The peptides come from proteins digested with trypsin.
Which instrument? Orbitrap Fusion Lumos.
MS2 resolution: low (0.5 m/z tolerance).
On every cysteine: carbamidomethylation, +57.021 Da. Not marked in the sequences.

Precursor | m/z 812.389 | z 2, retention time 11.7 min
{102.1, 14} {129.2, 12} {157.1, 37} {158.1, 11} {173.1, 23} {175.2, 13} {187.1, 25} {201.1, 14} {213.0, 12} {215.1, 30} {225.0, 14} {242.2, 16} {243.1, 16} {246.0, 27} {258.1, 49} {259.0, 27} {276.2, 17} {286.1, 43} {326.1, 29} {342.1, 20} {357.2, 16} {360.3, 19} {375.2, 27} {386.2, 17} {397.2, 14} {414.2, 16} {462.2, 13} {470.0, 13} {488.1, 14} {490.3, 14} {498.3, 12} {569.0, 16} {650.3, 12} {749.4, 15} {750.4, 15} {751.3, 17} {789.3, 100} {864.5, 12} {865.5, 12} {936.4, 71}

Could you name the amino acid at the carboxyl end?
Arginine (R).

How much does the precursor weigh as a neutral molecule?
Computed: 1622.763 Da. Method: (m/z − 1.00728) × 2.

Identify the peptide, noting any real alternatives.
ELTACIFPTESEAR
Posterior probability: 0.99

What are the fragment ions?
y(1) at 175.2, y(2) at 246.0, y(3) at 375.2, y(4) at 462.2, y(7) at 789.3, y(8) at 936.4, b(2) at 243.1, y(1)-H2O at 157.1, y(3)-H2O at 357.2, b(2)-H2O at 225.0, b(3)-H2O at 326.1, b(4)-H2O at 397.2, a(1) at 102.1, a(2) at 215.1

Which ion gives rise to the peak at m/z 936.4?
The ion y(8) gives the peak at m/z 936.4; it corresponds to the last 8 residues (FPTESEAR), charge 1+.

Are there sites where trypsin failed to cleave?
None present.